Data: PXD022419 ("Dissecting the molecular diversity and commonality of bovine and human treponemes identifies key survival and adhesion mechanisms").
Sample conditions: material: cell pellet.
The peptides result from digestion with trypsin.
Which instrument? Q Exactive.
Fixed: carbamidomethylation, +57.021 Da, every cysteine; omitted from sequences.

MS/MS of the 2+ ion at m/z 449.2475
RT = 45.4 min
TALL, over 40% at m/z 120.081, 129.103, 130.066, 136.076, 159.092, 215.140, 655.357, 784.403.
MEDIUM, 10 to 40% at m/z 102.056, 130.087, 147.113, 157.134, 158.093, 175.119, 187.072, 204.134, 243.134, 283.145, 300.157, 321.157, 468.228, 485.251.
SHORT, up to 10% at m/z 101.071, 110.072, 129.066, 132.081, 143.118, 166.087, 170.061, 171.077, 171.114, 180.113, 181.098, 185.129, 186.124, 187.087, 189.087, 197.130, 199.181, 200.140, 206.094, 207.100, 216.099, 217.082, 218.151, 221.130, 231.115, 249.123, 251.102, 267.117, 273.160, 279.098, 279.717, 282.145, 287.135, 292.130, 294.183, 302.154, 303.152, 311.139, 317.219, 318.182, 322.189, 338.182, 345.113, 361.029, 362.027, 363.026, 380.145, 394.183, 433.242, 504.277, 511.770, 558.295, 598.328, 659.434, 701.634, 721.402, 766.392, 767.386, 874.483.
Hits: {"IEGIFYR": "99%"}
Mods: none
Monoisotopic mass: 896.4756 Da
Precursor error: +5.4 ppm
Share of listed intensity explained: 60%
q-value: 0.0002
Precursor neutral mass: 896.480 Da
Order not fixed by the main ion series: none
Peaks accounted for:
* 655.357 = y5
* 120.081 = imm(F)
* 136.076 = imm(Y)
* 784.403 = y6
* 215.140 = a2
* 175.119 = y1
* 102.056 = imm(E)
* 321.157 = y2-NH3
* 283.145 = int FY-CO
* 485.251 = y3
* 468.228 = y3-NH3
* 187.072 = int EG
* 243.134 = b2
* 158.093 = y1-NH3
* 300.157 = b3
* 143.118 = int GI-CO
* 338.182 = y2
* 171.114 = int GI
* 318.182 = int GIF
* 311.139 = int FY
* 766.392 = y6-H2O
* 282.145 = b3-H2O